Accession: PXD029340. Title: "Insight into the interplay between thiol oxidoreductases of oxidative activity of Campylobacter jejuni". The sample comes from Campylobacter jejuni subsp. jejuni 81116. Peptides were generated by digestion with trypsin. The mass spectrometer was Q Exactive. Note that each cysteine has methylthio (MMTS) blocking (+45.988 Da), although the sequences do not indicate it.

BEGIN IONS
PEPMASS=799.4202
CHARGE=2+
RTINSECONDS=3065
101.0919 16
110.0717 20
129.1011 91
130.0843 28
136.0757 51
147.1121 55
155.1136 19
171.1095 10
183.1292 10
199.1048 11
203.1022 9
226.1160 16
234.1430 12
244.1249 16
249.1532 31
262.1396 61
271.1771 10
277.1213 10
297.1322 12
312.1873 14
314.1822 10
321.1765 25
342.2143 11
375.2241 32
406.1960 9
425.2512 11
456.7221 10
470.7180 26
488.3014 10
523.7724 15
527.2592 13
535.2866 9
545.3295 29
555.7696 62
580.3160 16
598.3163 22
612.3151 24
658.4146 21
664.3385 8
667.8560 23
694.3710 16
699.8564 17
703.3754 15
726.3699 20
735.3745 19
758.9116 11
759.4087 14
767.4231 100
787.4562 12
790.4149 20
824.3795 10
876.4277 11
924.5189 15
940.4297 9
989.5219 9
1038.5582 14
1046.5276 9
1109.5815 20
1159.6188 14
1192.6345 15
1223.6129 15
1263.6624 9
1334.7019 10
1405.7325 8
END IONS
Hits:
  KAAAM(+15.99)ANHELGLLDK (prob. 99%)
Modifications: oxidation on M5 | Error: -2.2 ppm | Share of listed intensity explained: 66% | Backbone bonds with an ion: 13 of 14 | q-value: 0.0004 | Protein match: Aspartate ammonia-lyase (aspA, A0A5T2CP69) | Order not fixed by the main ion series: M5-A6
Peak labels:
| m/z | ion |
|---|---|
| 110.0717 | immonium H |
| 129.1011 | y1-H2O |
| 130.0843 | y1-NH3 |
| 147.1121 | y1 |
| 262.1396 | y2 |
| 271.1771 | b3 |
| 342.2143 | b4 |
| 375.2241 | y3 |
| 406.1960 | b8++ |
| 425.2512 | b5-CH4SO |
| 470.7180 | b9++ |
| 527.2592 | b10++ |
| 545.3295 | y5 |
| 555.7696 | b11++ |
| 612.3151 | b12++ |
| 658.4146 | y6 |
| 664.3385 | y12++ |
| 667.8560 | y13-CH4SO++ |
| 699.8564 | y13++ |
| 703.3754 | y14-CH4SO++ |
| 726.3699 | b14++ |
| 735.3745 | y14++ |
| 767.4231 | p-CH4SO++ |
| 787.4562 | y7 |
| 790.4149 | p-H2O++ |
| 876.4277 | b9-CH4SO |
| 924.5189 | y8 |
| 940.4297 | b9 |
| 989.5219 | b10-CH4SO |
| 1038.5582 | y9 |
| 1159.6188 | b12-CH4SO |
| 1192.6345 | y11-CH4SO |
| 1223.6129 | b12 |
| 1263.6624 | y12-CH4SO |
| 1334.7019 | y13-CH4SO |